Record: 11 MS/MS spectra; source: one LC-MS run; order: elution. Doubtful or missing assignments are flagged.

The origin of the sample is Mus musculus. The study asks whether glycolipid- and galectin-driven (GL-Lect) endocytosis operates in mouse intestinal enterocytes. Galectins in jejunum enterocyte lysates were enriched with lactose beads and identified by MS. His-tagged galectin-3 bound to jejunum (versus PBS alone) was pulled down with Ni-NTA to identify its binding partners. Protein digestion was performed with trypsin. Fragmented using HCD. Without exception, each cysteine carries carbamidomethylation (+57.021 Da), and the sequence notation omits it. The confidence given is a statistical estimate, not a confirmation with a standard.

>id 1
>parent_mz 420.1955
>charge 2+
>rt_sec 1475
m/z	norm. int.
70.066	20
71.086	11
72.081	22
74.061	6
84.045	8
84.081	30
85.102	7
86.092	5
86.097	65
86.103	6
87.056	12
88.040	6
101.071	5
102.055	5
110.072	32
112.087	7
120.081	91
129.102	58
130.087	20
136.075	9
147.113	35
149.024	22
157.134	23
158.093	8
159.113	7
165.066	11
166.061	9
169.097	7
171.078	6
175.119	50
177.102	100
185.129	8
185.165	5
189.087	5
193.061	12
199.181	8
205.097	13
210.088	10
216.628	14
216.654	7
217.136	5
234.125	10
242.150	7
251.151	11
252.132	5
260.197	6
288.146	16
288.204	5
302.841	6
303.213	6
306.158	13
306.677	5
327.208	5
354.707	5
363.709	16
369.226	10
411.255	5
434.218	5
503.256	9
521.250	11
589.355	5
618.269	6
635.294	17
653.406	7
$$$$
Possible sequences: {"GFNSQMR": 0.99}
What each peak is: immonium Q-17 at 84.045 | immonium N at 87.056 | immonium Q at 101.071 | immonium R-17 at 112.087 | immonium F at 120.081 | y1-17 at 158.093 | y1 at 175.119 | a2 at 177.102 | b2 at 205.097 | y2 at 306.158 | y3 at 434.218 | y4 at 521.250 | y5-17 at 618.269 | y5 at 635.294

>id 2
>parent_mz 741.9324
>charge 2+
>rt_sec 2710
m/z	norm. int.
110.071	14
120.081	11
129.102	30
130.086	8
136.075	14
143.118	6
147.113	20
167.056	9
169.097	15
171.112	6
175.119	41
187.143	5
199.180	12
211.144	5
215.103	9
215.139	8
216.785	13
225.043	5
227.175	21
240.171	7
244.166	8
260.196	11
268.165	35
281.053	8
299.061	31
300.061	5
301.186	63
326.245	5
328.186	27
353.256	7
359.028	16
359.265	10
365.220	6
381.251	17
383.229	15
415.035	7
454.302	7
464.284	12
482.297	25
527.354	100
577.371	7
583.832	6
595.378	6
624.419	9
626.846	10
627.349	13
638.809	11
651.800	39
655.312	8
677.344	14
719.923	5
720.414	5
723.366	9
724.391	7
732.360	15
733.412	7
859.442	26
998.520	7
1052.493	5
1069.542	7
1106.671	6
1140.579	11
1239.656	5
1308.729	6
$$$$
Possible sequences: {"LLVAARPTAVNMAR": 0.90}
What each peak is: y1 at 175.119 | a2 at 199.180 | b2 at 227.175 | b3 at 326.245 | b6 at 624.419 | precursor-17^2 at 733.412 | y8 at 859.442 | y9-17 at 998.520 | y10-17 at 1069.542 | b11 at 1106.671 | y11-17 at 1140.579 | y12-17 at 1239.656 | b13 at 1308.729

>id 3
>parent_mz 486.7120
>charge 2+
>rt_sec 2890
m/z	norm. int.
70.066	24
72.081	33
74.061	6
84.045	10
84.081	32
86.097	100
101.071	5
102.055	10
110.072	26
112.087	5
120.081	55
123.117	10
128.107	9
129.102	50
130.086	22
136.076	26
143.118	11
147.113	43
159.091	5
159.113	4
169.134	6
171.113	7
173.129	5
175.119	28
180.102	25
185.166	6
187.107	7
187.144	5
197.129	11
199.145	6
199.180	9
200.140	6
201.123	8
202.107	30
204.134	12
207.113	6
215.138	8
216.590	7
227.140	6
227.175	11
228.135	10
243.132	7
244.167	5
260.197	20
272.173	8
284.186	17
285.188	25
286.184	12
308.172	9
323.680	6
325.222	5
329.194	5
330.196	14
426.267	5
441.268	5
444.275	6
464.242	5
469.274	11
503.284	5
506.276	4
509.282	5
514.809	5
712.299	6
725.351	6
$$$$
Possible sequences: {"LM(+15.99)MDFDGK": 0.65, "LMM(+15.99)DFDGK": 0.25}
What each peak is (first sequence): immonium K-17 at 84.081 | immonium L/I at 86.097 | immonium F at 120.081 | y1-18 at 129.102 | y1-17 at 130.086 | y1 at 147.113 | y2-17 at 187.107 | b2-64 at 197.129 | y2 at 204.134 | y6 at 712.299

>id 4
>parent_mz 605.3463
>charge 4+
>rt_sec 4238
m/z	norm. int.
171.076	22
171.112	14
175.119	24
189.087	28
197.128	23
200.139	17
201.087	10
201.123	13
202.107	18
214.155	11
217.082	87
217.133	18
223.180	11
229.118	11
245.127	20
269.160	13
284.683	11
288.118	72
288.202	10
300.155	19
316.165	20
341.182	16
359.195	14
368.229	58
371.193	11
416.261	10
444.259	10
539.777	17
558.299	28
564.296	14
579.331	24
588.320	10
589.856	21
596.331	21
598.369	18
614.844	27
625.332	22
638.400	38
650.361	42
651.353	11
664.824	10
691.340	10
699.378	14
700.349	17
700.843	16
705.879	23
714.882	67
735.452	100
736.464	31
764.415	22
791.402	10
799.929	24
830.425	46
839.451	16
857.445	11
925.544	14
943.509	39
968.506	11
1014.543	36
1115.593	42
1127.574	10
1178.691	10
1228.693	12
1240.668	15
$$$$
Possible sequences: {"DTKAGVHTFLGIPFAKPPVGPLR": 0.90}
What each peak is: y1 at 175.119 | a2 at 189.087 | b2 at 217.082 | y2 at 288.202 | int PFA at 316.165 | y7^2 at 368.229 | int PFAK at 444.259 | b11^2 at 564.296 | y11^2 at 589.856 | y6 at 638.400 | y7 at 735.452 | b11 at 1127.574 | b12 at 1240.668
Apparently also in the isolation window: TDAVEALTALNHYQIR, 3+, precursor 605.65. Ions: b3 at 288.118 | y3 at 416.261 | b7 at 700.349 | y6 at 830.425 | y7 at 943.509 | y8 at 1014.543 | y9 at 1115.593

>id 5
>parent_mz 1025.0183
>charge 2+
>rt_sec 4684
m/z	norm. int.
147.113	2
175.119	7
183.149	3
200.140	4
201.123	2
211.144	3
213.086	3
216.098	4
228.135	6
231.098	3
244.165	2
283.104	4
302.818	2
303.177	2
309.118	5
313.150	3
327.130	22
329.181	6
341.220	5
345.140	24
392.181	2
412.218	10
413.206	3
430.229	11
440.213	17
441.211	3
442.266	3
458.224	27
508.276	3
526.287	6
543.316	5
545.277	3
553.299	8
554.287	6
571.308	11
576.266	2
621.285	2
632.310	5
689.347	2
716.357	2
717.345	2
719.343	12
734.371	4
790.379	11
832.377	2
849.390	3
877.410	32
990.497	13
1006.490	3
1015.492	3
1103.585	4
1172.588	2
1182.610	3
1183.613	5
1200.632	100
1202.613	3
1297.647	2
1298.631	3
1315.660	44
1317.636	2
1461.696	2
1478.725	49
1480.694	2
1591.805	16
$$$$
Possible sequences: {"ETNLLYDPLLSASSNQQR": 0.99}
What each peak is: y1 at 175.119 | int PL-28 at 183.149 | int NL-28 at 200.140 | int LS at 201.123 | int PL at 211.144 | b2-18 at 213.086 | int TN at 216.098 | int NL at 228.135 | b2 at 231.098 | y2 at 303.177 | b3-18 at 327.130 | int TNL at 329.181 | int NLL at 341.220 | b3 at 345.140 | int LYD at 392.181 | a4 at 430.229 | b4-18 at 440.213 | int TNLL at 442.266 | b4 at 458.224 | a5 at 543.316 | y4 at 545.277 | b5-18 at 553.299 | b5-17 at 554.287 | b5 at 571.308 | y5 at 632.310 | b6-18 at 716.357 | b6-17 at 717.345 | y6 at 719.343 | b6 at 734.371 | y7 at 790.379 | b7-17 at 832.377 | b7 at 849.390 | y8 at 877.410 | y9 at 990.497 | y10 at 1103.585 | y11-18 at 1182.610 | y11-17 at 1183.613 | y11 at 1200.632 | y12-18 at 1297.647 | y12-17 at 1298.631 | y12 at 1315.660 | y13-17 at 1461.696 | y13 at 1478.725 | y14 at 1591.805

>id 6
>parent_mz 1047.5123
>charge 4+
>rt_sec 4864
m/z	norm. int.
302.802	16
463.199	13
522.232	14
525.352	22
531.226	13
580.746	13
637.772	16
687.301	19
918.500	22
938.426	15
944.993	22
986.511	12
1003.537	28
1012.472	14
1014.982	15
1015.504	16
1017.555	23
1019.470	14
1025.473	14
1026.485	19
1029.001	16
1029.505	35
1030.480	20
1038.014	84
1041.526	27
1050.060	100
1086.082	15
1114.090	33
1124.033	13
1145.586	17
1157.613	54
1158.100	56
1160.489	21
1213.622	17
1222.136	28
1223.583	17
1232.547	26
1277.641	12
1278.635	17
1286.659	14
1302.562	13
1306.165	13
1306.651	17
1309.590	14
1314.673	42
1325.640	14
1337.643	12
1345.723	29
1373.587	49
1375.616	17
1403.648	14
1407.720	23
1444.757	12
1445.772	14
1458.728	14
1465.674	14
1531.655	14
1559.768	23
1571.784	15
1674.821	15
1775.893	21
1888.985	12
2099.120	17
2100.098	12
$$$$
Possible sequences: {"VNPSQTHNNM(+15.99)YAWGQESGAPILTDDVSLQVFMDHLKK": 0.90}
What each peak is: y4 at 525.352 | b12^2 at 687.301 | y7 at 918.500 | y16^2 at 944.993 | y8 at 1017.555 | y18^2 at 1050.060 | y20^2 at 1114.090 | y21^2 at 1157.613 | y22-17^2 at 1213.622 | y22^2 at 1222.136 | y23-17^2 at 1277.641 | b11 at 1302.562 | y24-17^2 at 1306.165 | b12-64 at 1309.590 | y24^2 at 1314.673 | y11 at 1345.723 | b12 at 1373.587 | y25^2 at 1407.720 | y14 at 1674.821 | y15 at 1775.893 | y16 at 1888.985 | y18 at 2099.120

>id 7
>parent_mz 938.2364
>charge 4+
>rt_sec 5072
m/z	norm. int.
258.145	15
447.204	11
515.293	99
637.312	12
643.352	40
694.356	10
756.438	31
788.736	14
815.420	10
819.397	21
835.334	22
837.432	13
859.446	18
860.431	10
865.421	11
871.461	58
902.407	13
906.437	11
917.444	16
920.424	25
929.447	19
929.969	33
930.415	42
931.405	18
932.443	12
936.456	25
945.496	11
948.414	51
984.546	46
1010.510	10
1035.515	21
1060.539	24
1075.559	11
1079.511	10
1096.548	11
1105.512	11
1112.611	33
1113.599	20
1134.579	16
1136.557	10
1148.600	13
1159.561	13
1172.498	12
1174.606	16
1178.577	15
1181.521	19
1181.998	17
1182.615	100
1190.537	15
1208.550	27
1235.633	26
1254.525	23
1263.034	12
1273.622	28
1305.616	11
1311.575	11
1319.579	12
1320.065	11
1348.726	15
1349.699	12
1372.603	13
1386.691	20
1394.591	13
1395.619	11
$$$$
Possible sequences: {"DGIEPGHIPGSVNIPFTEFLTNEGLEKSPEEIKR": 0.60}
What each peak is: a3 at 258.145 | b13^2 at 637.312 | y11^2 at 643.352 | y20^3 at 788.736 | y14^2 at 815.420 | b8 at 819.397 | y16^2 at 945.496 | y18^2 at 1060.539 | b12 at 1159.561 | y20^2 at 1182.615 | b13 at 1273.622 | b14 at 1386.691

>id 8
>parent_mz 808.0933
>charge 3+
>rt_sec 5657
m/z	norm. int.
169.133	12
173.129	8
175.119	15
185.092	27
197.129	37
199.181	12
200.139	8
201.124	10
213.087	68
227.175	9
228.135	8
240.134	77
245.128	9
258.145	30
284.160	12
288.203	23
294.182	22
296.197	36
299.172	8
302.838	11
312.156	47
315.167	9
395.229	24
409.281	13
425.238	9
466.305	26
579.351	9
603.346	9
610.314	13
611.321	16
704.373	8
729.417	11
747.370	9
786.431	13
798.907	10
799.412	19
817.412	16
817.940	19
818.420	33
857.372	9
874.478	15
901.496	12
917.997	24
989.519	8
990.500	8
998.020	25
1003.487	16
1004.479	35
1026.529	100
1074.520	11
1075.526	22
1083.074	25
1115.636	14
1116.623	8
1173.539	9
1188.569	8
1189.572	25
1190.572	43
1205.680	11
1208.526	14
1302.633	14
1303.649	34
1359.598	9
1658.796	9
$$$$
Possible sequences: {"GSLLGCSINISDIRDLEAITFK": 0.99}
What each peak is: b3-18 at 240.134 | b3 at 258.145 | y2 at 294.182 | int SIN at 315.167 | y3 at 395.229 | y5 at 579.351 | y10^2 at 603.346 | y12^2 at 704.373 | y14^2 at 817.940 | y15^2 at 874.478 | y16^2 at 917.997 | y17-17^2 at 989.519 | y17^2 at 998.020 | y18^2 at 1026.529 | y19^2 at 1083.074 | y10 at 1205.680

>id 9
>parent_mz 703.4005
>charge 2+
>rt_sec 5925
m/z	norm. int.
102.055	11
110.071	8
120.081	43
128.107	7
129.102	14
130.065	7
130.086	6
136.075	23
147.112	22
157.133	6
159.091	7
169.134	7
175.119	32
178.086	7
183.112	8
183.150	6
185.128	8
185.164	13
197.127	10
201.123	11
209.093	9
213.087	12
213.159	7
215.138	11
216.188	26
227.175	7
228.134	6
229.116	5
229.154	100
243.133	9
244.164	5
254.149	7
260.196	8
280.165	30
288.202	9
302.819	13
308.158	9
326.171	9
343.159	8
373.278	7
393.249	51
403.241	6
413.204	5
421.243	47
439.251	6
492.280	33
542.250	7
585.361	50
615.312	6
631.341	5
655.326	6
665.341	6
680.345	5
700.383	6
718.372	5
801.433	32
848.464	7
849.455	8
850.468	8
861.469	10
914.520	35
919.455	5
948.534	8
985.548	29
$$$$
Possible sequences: {"(-17.03)-QPVLAITDPDIIK": 0.99}
What each peak is: y1-18 at 129.102 | y1-17 at 130.086 | y1 at 147.112 | b2 at 209.093 | y2 at 260.196 | a3 at 280.165 | b3 at 308.158 | int PDI at 326.171 | y3 at 373.278 | a4 at 393.249 | b4-18 at 403.241 | b4 at 421.243 | int PDII at 439.251 | b5 at 492.280 | y5 at 585.361 | y6 at 700.383 | y7 at 801.433 | y8 at 914.520 | y9 at 985.548

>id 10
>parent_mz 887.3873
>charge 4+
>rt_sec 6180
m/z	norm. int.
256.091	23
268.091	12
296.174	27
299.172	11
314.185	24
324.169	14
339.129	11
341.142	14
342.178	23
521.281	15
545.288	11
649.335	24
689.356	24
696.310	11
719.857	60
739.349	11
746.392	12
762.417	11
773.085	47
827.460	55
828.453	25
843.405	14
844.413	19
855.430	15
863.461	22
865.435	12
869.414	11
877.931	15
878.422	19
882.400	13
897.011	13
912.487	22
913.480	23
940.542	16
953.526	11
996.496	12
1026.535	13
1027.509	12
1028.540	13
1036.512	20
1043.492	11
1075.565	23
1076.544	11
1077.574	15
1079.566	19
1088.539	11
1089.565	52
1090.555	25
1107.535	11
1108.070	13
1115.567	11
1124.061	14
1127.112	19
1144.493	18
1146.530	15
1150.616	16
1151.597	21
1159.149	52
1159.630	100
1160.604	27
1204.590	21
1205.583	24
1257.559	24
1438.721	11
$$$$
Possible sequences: {"MMLPPECGDLLMEEYMGDTEDPETLQAQFR": 0.90}
What each peak is: y4 at 521.281 | y9^2 at 545.288 | y5 at 649.335 | y6 at 762.417 | y7 at 863.461 | y9 at 1089.565 | b10 at 1144.493 | y10 at 1204.590 | y10+i at 1205.583 | b11 at 1257.559

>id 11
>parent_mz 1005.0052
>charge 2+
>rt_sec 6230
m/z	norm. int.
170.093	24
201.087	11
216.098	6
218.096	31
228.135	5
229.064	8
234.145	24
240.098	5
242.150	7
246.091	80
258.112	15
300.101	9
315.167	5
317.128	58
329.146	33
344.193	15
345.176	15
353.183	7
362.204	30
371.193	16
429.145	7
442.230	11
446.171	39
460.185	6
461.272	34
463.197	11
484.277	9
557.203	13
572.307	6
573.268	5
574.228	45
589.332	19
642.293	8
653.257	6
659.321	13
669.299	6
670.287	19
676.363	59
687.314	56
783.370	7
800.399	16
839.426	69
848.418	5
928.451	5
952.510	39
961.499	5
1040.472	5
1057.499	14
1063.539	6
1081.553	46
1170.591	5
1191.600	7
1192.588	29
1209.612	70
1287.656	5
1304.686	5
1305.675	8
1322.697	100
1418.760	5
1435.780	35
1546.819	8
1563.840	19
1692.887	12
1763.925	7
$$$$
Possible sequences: {"NMAEQIIQEIYSQVQSK": 0.99}
What each peak is: int AE at 201.087 | int SQ at 216.098 | a2 at 218.096 | int QV at 228.135 | b2-17 at 229.064 | y2 at 234.145 | int QI at 242.150 | b2 at 246.091 | b3-17 at 300.101 | int SQV at 315.167 | b3 at 317.128 | int AEQ at 329.146 | y3-18 at 344.193 | y3-17 at 345.176 | int EQI-18 at 353.183 | y3 at 362.204 | int EQI at 371.193 | b4-17 at 429.145 | int AEQI at 442.230 | b4 at 446.171 | int MAEQ at 460.185 | y4 at 461.272 | int EQII at 484.277 | b5-17 at 557.203 | y5-17 at 572.307 | b5 at 574.228 | y5 at 589.332 | a6 at 659.321 | b6-18 at 669.299 | b6-17 at 670.287 | y6 at 676.363 | b6 at 687.314 | b7-17 at 783.370 | b7 at 800.399 | y7 at 839.426 | b8 at 928.451 | y8 at 952.510 | b9-17 at 1040.472 | b9 at 1057.499 | y9-18 at 1063.539 | y9 at 1081.553 | b10 at 1170.591 | y10-18 at 1191.600 | y10-17 at 1192.588 | y10 at 1209.612 | y11-18 at 1304.686 | y11-17 at 1305.675 | y11 at 1322.697 | y12-17 at 1418.760 | y12 at 1435.780 | y13-17 at 1546.819 | y13 at 1563.840 | y14 at 1692.887 | y15 at 1763.925